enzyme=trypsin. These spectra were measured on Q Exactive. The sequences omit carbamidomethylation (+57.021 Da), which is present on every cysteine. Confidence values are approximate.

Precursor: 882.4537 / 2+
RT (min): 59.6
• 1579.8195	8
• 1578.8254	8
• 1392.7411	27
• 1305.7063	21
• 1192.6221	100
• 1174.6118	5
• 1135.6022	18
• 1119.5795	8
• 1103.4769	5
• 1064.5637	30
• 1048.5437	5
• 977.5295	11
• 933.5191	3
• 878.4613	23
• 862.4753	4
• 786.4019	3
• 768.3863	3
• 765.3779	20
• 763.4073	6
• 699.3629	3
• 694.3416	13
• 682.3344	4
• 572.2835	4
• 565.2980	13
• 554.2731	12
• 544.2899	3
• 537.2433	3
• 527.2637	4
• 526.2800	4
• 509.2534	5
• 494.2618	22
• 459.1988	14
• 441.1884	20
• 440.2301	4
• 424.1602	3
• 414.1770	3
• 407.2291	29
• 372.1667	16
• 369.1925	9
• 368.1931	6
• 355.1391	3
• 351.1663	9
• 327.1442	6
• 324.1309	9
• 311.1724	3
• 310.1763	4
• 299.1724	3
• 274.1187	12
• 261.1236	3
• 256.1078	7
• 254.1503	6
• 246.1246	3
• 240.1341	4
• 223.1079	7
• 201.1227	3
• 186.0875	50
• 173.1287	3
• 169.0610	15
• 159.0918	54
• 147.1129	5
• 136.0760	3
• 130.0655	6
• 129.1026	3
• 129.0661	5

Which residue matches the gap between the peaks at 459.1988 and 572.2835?
Spacing 113.0847 -> leucine or isoleucine (L/I), residue mass 113.0841.

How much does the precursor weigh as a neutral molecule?
That works out to 1762.893 Da: (m/z − 1.00728) × 2.

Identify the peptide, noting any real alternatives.
GQWSIGASVLAEASPYK, very strong

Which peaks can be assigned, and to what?
y1	147.1129
y2	310.1763
y3	407.2291
y4	494.2618
y5	565.2980
y6	694.3416
y7	765.3779
y8	878.4613
y9	977.5295
y10	1064.5637
y11	1135.6022
y12	1192.6221
y13	1305.7063
y14	1392.7411
y15	1578.8254
b2	186.0875
b3	372.1667
b4	459.1988
b5	572.2835
y1-H2O	129.1026
y12-H2O	1174.6118
b2-NH3	169.0610
b3-NH3	355.1391
b4-H2O	441.1884
b5-H2O	554.2731
b7-H2O	682.3344
a5	544.2899
int GA	129.0661
int SI-CO	173.1287
int SI	201.1227
int WS-CO	246.1246
int WS-H2O	256.1078
int PY	261.1236
int WS	274.1187
imm(Y)	136.0760
imm(W)	159.0918
y15 iso1	1579.8195

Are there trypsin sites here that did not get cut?
Missed sites: 0.